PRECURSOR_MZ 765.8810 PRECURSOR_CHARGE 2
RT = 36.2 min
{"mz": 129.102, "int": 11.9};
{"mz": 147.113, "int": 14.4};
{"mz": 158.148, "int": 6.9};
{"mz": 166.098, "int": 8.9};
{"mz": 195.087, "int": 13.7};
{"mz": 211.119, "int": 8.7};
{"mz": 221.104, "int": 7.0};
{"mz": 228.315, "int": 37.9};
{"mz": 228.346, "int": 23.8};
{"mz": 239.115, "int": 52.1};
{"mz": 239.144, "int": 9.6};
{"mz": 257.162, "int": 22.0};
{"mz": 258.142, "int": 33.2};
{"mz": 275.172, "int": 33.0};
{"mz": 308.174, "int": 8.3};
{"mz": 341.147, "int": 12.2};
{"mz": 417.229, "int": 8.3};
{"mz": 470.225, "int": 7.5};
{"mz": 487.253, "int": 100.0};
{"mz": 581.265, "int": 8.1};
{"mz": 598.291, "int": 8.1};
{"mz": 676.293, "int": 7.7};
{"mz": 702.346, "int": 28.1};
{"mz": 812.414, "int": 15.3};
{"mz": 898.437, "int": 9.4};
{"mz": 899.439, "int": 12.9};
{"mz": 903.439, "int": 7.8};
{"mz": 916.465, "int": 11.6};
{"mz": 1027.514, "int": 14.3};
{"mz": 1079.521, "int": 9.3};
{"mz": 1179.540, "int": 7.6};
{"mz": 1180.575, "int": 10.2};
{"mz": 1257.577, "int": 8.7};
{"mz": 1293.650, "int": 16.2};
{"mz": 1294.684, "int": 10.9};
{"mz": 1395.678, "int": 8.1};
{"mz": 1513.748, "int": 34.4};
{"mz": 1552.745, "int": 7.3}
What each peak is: y1 at 147.11, y2 at 275.17, y4 at 487.25, y6 at 702.35, b2 at 239.12, b8 at 916.47, y1-H2O at 129.10, y2-H2O at 257.16, y4-NH3 at 470.23, b2-H2O at 221.10, a2 at 211.12, int(QPD) at 341.15
Sequence: HTLTYNVSQPDQK - 0.99
Mods: none
Chemical formula: C66H103N19O23
Explained intensity: 47%
Bonds covered: 6 of 12
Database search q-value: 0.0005
Protein's organism: Kingella kingae

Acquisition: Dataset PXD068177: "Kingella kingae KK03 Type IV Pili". Organism(s): Kingella kingae PYKK081. Sample conditions: strain: KK03; genotype: wild type; material: purified type IV pili; medium: chocolate agar. The peptides come from proteins digested with trypsin. The peptides were measured on Orbitrap Exploris 480.